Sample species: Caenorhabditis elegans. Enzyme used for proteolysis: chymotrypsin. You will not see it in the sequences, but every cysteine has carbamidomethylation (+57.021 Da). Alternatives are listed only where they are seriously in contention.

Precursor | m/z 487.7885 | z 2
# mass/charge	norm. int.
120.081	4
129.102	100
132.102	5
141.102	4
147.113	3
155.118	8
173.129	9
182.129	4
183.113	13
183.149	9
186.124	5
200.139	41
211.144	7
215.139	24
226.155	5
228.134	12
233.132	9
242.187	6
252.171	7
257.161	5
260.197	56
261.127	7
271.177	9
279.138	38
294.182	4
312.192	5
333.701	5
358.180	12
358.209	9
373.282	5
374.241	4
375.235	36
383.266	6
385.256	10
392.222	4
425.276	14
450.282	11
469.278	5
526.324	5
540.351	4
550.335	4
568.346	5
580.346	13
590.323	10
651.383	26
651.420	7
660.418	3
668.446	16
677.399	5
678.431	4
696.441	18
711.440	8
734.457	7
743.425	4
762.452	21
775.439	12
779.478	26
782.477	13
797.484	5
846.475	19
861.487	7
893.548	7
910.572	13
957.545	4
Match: KAGKTPIM[+15.9949]L
Reliability: confident, 99%
Molecular formula: C43H79N11O12S | Calculated mass: 973.5630 Da | Precursor error: -0.6 ppm | From protein: RNA helicase (ddx-17, Q9XUW5) | Organism: Caenorhabditis elegans | Stretches of unproven order: T5-P6
Ions assigned: 132.102: y1, 279.138: y2, 392.222: y3, 590.323: y5, 775.439: y7, 846.475: y8, 200.139: b2, 257.161: b3, 385.256: b4, 696.441: b7, 215.139: y2-CH4SO, 261.127: y2-H2O, 425.276: y4-CH4SO, 526.324: y5-CH4SO, 711.440: y7-CH4SO, 782.477: y8-CH4SO, 182.129: b2-H2O, 183.113: b2-NH3, 469.278: b5-NH3, 678.431: b7-H2O, 779.478: b8-CH4SO, 668.446: a7, 294.182: int. TPI-H2O, 312.192: int. TPI, 358.180: int. PIM[+15.9949], 358.209: int. AGKT